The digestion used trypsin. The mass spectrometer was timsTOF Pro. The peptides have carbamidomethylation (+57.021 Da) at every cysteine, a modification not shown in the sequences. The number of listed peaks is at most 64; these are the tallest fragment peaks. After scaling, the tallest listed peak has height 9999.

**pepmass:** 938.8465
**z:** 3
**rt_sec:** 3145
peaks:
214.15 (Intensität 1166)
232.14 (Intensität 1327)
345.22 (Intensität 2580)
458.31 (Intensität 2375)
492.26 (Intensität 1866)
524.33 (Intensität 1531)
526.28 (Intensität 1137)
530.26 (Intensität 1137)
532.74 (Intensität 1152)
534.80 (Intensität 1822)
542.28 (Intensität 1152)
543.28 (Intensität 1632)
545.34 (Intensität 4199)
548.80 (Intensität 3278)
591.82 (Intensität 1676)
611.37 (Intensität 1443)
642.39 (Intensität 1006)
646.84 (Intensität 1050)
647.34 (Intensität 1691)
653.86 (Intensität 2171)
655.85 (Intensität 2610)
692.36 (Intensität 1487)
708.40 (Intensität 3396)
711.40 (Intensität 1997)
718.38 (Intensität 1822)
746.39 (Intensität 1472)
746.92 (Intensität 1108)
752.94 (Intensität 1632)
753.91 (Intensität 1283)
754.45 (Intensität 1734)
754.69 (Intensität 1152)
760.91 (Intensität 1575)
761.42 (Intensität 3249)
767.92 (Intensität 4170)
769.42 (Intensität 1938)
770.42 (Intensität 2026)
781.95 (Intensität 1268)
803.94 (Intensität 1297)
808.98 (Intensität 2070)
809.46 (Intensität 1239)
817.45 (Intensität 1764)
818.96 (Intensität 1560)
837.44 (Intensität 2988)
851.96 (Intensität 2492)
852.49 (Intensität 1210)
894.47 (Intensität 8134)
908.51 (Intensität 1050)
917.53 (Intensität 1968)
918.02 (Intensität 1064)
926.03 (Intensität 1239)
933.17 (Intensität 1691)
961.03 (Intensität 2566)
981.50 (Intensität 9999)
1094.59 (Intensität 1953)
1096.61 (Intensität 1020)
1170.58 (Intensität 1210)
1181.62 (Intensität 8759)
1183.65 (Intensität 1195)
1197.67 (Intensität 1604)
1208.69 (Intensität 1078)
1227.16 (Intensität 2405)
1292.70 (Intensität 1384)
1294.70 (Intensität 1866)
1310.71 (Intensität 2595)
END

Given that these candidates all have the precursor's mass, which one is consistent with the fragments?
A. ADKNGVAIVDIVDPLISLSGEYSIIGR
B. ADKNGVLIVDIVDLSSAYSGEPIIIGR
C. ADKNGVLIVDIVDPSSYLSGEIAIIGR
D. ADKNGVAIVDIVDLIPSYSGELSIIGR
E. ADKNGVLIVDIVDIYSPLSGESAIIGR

It is A, ADKNGVAIVDIVDPLISLSGEYSIIGR. In terms of matched b and y ions, the counts are 21 for A, 3 for B, 3 for C, 13 for D and 3 for E.

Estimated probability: 0.99
Annotation: y2 at 232.14, y3 at 345.22, y4 at 458.31, b10^2 at 492.26, y5 at 545.34, b11^2 at 548.80, b13-H2O^2 at 646.84, b13-NH3^2 at 647.34, b13^2 at 655.85, y6 at 708.40, b15^2 at 760.91, b8 at 769.42, b16^2 at 817.45, y7 at 837.44, b17-H2O^2 at 851.96, y8 at 894.47, b18-H2O^2 at 908.51, b18^2 at 917.53, p-NH3^3 at 933.17, b19^2 at 961.03, y9 at 981.50, y10 at 1094.59, b11 at 1096.61, b23-NH3^2 at 1170.58, y11 at 1181.62, b24-NH3^2 at 1227.16, b13-H2O at 1292.70, y12 at 1294.70, b13 at 1310.71